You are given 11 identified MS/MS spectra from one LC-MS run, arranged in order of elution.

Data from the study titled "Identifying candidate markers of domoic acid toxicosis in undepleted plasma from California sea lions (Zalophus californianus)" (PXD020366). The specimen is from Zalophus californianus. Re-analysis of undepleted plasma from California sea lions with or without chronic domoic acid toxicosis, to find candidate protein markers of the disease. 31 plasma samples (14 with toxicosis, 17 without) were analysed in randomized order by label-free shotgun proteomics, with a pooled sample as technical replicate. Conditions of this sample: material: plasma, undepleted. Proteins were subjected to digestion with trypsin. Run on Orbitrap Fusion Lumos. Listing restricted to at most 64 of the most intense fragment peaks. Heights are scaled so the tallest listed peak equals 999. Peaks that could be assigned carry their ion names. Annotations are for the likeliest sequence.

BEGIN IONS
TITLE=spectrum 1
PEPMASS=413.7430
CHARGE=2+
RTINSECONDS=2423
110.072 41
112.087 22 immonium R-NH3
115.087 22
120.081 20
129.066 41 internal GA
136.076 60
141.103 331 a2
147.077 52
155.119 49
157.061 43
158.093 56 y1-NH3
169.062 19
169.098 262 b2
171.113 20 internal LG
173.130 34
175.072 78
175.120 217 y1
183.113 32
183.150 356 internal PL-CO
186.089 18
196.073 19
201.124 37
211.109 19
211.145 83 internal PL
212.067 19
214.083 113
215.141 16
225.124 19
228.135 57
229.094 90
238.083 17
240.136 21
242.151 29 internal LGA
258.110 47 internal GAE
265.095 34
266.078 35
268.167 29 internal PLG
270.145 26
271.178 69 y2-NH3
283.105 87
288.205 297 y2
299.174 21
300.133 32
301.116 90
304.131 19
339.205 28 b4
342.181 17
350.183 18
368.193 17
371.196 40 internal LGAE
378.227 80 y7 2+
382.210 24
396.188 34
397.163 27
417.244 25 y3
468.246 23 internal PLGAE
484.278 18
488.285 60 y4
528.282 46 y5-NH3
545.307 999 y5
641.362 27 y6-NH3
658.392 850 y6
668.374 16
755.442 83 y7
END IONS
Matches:
1) APLGAELR (0.99)
Elemental formula: C36H63N11O11
Mass error: +0.7 ppm
Organism: Zalophus californianus

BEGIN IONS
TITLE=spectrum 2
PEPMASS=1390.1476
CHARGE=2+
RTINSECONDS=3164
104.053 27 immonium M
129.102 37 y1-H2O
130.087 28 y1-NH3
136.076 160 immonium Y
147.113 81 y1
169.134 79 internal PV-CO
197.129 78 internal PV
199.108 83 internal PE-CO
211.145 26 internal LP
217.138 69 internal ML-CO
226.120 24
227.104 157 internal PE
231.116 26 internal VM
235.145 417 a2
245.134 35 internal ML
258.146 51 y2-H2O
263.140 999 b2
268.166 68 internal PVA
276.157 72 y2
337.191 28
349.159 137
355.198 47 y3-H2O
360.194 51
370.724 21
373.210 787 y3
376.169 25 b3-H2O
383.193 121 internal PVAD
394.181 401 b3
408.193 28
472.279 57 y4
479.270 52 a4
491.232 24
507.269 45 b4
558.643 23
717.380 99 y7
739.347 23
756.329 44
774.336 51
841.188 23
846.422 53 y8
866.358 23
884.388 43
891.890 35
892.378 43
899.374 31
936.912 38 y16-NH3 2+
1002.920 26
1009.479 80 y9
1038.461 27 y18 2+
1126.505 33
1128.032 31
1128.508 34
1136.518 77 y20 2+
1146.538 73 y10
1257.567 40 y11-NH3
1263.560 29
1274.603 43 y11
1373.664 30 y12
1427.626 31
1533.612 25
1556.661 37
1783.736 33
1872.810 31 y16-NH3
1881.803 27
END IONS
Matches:
1) YVMLPVADQNNC[+57.0215]VQHYEGSTVPEK picked at isotope +1 (0.99)
Elemental formula: C120H184N32O40S2
Organism: Zalophus californianus

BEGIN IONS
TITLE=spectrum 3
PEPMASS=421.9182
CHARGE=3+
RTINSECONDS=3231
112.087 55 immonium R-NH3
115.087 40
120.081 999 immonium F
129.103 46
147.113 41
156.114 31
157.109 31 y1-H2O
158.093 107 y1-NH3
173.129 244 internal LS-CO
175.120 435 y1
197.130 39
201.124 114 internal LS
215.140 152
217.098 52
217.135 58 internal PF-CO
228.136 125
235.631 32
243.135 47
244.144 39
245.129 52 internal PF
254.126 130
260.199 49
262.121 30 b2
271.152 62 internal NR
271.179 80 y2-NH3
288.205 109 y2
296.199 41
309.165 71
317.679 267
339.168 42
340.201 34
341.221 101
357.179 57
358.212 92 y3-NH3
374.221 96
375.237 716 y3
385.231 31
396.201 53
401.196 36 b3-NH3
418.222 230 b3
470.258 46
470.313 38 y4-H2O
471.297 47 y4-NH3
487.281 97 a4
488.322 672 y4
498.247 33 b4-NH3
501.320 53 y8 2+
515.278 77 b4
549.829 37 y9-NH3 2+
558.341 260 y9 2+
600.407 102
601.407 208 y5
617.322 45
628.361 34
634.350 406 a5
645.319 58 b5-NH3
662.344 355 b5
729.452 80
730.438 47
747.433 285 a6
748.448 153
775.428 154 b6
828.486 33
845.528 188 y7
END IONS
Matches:
1) FNRPFLLSIR picked at isotope +1 (0.99)
Elemental formula: C60H95N17O13
Organism: Zalophus californianus

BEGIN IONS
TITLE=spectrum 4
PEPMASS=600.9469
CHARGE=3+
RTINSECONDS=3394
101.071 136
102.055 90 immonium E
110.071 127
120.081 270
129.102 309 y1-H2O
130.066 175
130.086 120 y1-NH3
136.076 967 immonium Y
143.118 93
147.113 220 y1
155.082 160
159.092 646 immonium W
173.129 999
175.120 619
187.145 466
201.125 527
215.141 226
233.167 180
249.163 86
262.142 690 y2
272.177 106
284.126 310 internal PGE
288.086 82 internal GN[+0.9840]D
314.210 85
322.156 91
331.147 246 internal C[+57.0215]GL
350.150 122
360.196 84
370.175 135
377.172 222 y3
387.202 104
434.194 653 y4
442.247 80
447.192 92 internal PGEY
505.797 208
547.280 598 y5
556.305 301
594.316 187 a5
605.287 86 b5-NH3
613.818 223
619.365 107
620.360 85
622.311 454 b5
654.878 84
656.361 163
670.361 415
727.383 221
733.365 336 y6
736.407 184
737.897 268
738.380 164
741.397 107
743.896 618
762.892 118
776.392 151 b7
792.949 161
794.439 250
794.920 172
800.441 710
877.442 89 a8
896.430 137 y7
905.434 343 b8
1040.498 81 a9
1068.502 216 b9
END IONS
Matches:
1) KYC[+57.0215]GLPGEYWLGN[+0.9840]DK (0.99)
Elemental formula: C82H117N19O25S
Mass error: -0.0 ppm
Organism: Zalophus californianus

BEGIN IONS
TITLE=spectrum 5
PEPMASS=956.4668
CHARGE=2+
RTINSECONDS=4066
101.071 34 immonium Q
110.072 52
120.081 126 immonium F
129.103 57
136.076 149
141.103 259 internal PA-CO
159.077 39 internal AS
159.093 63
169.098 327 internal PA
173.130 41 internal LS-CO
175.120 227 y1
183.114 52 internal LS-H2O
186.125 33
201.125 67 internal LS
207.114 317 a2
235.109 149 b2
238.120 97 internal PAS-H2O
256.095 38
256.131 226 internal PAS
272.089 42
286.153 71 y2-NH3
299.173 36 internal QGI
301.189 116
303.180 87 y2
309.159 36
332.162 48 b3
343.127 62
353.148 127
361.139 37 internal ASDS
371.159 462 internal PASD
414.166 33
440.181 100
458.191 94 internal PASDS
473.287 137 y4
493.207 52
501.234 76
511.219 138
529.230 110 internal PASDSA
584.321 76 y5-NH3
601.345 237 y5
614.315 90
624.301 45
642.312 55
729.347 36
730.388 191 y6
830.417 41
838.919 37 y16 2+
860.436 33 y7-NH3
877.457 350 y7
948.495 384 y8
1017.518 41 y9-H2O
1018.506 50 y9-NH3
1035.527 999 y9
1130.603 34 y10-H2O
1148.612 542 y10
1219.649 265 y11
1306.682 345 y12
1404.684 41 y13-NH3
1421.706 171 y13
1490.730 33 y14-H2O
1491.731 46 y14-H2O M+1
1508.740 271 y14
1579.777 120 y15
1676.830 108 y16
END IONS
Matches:
1) SFPASDSALSAFEQGIQR picked at isotope +1 (0.99)
Elemental formula: C83H127N23O29
Organism: Zalophus californianus

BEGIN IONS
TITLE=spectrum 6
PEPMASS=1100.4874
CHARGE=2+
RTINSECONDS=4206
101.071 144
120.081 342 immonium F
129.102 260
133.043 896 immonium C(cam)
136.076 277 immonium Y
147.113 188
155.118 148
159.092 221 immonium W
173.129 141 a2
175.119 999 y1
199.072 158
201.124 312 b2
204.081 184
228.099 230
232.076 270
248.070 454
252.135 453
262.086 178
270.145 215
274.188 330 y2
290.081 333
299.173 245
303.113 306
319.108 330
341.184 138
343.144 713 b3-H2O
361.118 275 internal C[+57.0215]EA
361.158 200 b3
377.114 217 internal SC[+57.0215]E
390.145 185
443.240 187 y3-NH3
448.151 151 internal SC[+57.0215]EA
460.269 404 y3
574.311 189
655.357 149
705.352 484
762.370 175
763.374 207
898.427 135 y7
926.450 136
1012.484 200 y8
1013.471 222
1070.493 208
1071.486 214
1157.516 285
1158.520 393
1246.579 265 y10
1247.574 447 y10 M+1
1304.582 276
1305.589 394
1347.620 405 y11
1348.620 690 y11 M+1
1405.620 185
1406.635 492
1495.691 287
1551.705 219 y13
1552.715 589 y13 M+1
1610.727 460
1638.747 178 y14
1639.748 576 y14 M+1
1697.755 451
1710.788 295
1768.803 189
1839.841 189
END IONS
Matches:
1) LSC[+57.0215]EASGFTFSNYGMSWVR picked at isotope +1 (0.95)
Elemental formula: C97H139N25O30S2

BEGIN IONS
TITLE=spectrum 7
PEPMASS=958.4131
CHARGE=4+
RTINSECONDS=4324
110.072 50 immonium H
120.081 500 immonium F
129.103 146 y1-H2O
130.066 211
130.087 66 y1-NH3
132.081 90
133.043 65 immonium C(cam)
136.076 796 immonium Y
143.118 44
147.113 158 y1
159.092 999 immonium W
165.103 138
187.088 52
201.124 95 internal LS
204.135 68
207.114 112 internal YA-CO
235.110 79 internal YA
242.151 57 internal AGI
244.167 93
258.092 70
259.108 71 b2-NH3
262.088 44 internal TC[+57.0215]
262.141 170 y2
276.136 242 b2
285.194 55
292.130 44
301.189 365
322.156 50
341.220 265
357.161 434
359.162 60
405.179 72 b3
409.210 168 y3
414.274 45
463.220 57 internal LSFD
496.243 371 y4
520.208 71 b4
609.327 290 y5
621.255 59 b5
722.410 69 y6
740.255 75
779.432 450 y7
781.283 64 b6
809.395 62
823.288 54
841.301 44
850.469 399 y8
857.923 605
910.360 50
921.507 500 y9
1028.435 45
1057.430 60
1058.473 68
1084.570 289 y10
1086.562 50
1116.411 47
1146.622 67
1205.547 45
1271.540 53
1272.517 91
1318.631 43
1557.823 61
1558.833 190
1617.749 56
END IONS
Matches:
1) FQEDTC[+57.0215]YGDAGSAFAVHDQDEDTWYAAGILSFDK picked at isotope +1 (0.90)
Elemental formula: C169H233N41O60S
Organism: Zalophus californianus

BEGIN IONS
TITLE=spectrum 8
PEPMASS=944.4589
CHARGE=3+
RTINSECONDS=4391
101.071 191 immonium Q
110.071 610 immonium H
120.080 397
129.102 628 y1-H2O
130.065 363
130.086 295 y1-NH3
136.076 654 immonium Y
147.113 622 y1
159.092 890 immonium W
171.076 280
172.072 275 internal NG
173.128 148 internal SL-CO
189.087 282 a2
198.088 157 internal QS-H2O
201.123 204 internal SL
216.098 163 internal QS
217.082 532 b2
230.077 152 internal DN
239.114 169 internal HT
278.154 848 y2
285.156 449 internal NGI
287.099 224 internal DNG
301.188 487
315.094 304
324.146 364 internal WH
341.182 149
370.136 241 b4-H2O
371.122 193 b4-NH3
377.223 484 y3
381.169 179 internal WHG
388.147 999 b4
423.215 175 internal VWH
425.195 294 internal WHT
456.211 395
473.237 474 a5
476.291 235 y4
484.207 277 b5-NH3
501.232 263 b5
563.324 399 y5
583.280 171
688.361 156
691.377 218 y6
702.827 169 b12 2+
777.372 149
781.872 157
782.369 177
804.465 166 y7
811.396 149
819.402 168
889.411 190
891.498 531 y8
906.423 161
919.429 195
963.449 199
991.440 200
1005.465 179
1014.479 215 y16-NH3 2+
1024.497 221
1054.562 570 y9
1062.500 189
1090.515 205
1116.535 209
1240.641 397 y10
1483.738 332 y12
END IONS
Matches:
1) TDNGIVWHTWHGWWYSLQSVVMK picked at isotope +1 (0.99)
Elemental formula: C134H184N34O33S
Organism: Zalophus californianus

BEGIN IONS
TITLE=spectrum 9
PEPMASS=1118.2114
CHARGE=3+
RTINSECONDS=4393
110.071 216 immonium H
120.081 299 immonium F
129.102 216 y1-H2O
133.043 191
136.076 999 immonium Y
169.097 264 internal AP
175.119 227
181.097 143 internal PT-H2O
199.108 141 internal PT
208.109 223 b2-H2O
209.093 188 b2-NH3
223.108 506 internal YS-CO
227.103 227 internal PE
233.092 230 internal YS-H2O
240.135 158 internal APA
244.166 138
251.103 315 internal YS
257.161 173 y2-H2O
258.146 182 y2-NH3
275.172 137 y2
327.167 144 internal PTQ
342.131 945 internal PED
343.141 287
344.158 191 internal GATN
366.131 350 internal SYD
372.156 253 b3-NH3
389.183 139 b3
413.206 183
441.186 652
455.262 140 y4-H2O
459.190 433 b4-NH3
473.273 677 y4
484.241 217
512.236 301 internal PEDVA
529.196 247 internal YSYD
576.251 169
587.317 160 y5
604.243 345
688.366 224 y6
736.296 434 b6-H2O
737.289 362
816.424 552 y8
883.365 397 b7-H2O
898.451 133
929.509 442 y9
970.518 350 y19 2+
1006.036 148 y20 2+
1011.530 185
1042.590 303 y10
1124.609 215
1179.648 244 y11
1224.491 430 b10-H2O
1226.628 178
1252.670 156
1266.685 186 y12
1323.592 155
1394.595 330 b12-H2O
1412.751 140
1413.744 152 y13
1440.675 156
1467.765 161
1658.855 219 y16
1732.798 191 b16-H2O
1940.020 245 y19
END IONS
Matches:
1) QPYSYDFPEDVAPALGTSFSHLLGATNPTQK picked at isotope +1 (0.90)
Elemental formula: C152H223N37O49
Organism: Zalophus californianus

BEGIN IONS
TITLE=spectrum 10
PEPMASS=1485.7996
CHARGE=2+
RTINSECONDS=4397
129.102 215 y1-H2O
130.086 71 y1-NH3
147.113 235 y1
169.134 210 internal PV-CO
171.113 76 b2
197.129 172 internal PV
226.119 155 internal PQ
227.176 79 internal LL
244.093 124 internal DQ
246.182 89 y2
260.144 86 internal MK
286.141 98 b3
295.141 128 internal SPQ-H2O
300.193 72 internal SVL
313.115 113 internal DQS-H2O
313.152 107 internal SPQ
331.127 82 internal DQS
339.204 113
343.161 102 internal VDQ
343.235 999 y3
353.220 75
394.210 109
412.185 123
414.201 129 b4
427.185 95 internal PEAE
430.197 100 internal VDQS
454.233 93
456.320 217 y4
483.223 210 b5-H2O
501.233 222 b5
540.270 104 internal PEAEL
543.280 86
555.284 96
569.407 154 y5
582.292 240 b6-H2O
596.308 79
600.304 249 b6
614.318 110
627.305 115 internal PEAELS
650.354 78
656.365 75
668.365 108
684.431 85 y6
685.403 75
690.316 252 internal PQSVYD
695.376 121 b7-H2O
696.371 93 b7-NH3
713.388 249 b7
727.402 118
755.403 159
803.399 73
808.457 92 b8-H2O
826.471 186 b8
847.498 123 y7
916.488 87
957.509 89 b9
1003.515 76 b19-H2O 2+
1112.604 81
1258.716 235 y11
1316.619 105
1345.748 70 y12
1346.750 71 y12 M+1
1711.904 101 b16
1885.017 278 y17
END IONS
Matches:
1) AVDQSVLLMKPEAELSPQSVYDLLPVK picked at isotope +1 (0.99)
Elemental formula: C134H221N31O42S
Organism: Zalophus californianus

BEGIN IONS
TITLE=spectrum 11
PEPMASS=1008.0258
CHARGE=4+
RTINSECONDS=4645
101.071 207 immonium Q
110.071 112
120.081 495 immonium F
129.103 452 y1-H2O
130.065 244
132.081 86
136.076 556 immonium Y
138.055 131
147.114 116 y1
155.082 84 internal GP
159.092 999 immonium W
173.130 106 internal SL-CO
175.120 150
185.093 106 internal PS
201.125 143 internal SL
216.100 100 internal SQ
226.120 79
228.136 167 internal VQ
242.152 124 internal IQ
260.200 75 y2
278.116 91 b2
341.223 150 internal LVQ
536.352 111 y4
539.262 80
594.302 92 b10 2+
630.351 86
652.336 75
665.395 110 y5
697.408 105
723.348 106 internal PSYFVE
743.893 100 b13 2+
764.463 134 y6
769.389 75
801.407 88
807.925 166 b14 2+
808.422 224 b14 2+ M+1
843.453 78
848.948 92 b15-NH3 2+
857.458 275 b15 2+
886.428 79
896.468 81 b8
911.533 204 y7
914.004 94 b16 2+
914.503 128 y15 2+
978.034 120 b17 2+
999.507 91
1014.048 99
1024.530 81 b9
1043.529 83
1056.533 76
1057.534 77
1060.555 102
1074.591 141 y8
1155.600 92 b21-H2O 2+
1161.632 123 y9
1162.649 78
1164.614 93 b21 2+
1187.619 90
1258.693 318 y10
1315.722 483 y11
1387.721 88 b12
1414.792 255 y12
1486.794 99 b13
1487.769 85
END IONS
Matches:
1) YNSKSTSKQYSLVQVIQASSQWVVGPSYFVEYLIK picked at isotope +2 (0.98)
Elemental formula: C187H284N44O55
Organism: Zalophus californianus